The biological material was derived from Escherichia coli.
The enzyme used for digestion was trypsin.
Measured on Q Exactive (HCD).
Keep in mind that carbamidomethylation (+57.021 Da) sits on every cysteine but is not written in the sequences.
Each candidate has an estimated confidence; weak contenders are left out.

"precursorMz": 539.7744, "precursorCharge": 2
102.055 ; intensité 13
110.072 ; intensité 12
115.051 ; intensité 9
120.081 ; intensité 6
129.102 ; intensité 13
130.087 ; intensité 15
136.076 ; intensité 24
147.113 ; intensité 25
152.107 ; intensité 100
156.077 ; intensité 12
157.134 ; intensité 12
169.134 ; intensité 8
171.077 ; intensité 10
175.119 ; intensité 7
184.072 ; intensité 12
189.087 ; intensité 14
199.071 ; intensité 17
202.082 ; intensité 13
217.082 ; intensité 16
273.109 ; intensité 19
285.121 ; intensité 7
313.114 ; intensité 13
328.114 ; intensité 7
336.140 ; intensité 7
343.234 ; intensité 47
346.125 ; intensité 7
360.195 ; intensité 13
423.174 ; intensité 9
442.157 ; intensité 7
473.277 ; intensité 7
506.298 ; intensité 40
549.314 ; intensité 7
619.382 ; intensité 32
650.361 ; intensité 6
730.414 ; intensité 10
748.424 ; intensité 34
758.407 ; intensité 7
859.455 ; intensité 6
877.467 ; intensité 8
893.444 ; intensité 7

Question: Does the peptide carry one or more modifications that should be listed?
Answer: Yes. Modification list: crotonylation on K8.

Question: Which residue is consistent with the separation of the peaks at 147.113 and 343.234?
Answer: The step is 196.121; lysine (K) with crotonylation has residue mass 196.121 and matches it.

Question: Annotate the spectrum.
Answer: 147.113 -> y1+ +K | 343.234 -> y2+ +K[+68.0262] | 506.298 -> y3+ +Y | 619.382 -> y4+ +L | 748.424 -> y5+ +E | 877.467 -> y6+ +E | 115.051 -> b2+ +GG | 202.082 -> b3+ +S | 129.102 -> y1-H2O+ | 130.087 -> y1-NH3+ | 730.414 -> y5-H2O+ | 859.455 -> y6-H2O+ | 184.072 -> b3-H2O+ | 313.114 -> b4-H2O+ | 442.157 -> b5-H2O+ | 189.087 -> SE-CO internal | 199.071 -> SE-H2O internal | 217.082 -> SE internal | 328.114 -> SEE-H2O internal | 346.125 -> SEE internal | 360.195 -> YK[+68.0262] internal | 473.277 -> LYK[+68.0262] internal | 102.055 -> Imm-E | 136.076 -> Imm-Y

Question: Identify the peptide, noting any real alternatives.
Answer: GGSEELYK[+68.0262]K (confident)

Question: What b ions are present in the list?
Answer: b2 and b3.

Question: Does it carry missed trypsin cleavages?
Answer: Count: 0.

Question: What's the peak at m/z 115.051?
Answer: What appears at m/z 115.051 is b2+, namely the first 2 residues (GG), charge 1+.